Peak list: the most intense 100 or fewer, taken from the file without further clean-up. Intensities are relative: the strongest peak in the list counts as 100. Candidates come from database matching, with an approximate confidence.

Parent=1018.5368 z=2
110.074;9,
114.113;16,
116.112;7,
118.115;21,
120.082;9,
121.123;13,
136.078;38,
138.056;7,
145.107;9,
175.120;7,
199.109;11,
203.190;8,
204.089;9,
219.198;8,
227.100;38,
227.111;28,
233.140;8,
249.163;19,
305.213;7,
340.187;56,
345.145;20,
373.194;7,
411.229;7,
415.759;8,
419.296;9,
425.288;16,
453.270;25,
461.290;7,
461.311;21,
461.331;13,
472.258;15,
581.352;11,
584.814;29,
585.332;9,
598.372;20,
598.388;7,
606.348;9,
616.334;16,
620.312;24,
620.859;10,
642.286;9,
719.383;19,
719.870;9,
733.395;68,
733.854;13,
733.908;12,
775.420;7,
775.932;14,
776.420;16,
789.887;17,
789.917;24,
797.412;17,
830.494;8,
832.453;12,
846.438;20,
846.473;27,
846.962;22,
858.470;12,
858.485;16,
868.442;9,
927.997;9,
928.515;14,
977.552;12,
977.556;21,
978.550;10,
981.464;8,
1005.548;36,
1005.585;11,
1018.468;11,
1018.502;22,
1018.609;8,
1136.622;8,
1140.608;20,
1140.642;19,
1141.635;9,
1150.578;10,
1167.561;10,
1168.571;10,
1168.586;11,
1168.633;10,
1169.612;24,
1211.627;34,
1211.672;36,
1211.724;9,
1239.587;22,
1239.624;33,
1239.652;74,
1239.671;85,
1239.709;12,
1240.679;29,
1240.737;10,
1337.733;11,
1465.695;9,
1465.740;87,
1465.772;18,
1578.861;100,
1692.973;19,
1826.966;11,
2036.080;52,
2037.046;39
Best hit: [+304.2054]-RHPYFYAPELLYY 99%
Modified residues: an iTRAQ 8-plex tag on the N-terminus; Formula: C94[13C]7H138N21[15N]O23; Calculated monoisotopic mass: 2035.0510 Da; Error: +3.9 ppm; Intensity explained: 38%; Peptide ends: one end was not made by the enzyme; Order taken from the database: P3-Y4, P8-E9
Identified fragments: b(10) = 1578.861; b(9) = 1465.740; b(7) = 1239.652; int(PEL) = 340.187; immonium Y = 136.078; b(5) = 1005.548; b(6)++ = 584.814; b(11)++ = 846.473; int(PELL) = 453.270; b(10)++ = 789.917; a(5) = 977.556; reporter = 118.115; b(1) = 461.311; y(2) = 345.145; b(2) = 598.372; y(6) = 797.412; reporter = 114.113; b(4) = 858.485; int(PELLY) = 616.334; b(2)-NH3 = 581.352; b(6) = 1168.633; immonium H = 110.074; y(7) = 868.442; b(12)++ = 927.997; a(4) = 830.494; reporter = 116.112; intact tag = 305.213

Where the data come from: Species sampled: Felis catus. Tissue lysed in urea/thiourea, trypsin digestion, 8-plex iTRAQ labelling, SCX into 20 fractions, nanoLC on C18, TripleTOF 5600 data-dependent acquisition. Experimental condition: time: 7 days post-infection. The protease used was trypsin. Spectra from TripleTOF 5600.